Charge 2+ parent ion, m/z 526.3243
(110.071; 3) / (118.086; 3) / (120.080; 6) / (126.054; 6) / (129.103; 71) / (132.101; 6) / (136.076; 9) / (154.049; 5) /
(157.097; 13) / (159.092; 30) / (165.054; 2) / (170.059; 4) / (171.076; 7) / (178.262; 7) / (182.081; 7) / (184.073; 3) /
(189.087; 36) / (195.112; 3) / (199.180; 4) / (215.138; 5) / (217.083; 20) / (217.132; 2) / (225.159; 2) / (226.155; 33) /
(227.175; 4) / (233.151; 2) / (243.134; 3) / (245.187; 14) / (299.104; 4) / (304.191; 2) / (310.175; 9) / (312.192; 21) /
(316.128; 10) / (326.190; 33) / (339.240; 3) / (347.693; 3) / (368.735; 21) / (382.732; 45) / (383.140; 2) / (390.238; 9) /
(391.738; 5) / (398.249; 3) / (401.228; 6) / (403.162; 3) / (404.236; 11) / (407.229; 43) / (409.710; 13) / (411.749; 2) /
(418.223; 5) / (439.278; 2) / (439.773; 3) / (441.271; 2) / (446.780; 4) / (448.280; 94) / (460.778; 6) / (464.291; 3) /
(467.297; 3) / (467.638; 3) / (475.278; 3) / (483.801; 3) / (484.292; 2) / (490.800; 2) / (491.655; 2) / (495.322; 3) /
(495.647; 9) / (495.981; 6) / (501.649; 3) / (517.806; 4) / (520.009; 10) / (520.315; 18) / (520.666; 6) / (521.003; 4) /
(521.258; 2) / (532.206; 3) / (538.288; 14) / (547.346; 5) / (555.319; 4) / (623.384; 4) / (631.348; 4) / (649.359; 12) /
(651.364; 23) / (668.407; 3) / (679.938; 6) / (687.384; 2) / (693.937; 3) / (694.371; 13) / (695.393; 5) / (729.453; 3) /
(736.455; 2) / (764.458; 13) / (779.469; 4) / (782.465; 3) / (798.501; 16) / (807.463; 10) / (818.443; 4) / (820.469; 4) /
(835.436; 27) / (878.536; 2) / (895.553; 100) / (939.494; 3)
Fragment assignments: 132.10 y1 | 245.19 y2 | 798.50 y6 | 895.55 y7 | 448.28 y7^2 | 157.10 b2 | 694.37 b6 | 347.69 b6^2 | 807.46 b7 | 404.24 b7^2 | 460.78 b8^2 | 227.18 y2-18 | 129.10 a2 | 226.16 a3 | 779.47 a7 | 517.81 prec-17^2 | 401.23 internal PFR | 538.29 internal PFRH | 764.46 internal PFRHLL | 110.07 immonium H | 120.08 immonium F
Proposed sequence: GVPFRHLLL 99%
Modifications: none
Monoisotopic mass: 1050.6338 Da
Precursor mass error: +0.2 ppm
Cleavages seen: 5 of 8
Protein match: T-cell surface glycoprotein CD4 (CD4, P01730)
Protein positions: 4-12
Observed mass: 1050.634 Da
Residues whose order the peaks leave open: G1-V2, F4-H6
Likely co-fragmented peptide: SEWELPKY [z=2] - 182.08 y1 | 217.08 b2 | 310.18 y2 | 403.16 b3 | 407.23 y3 | 520.32 y4 | 532.21 b4 | 649.36 y5 | 835.44 y6

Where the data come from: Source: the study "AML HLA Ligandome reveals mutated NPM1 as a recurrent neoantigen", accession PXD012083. Organism(s): Homo sapiens. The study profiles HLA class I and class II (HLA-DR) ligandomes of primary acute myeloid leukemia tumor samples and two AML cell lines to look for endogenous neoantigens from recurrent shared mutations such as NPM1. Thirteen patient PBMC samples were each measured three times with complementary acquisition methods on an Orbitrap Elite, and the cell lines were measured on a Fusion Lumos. Prep note: protease digestion skipped. Fragmentation = HCD.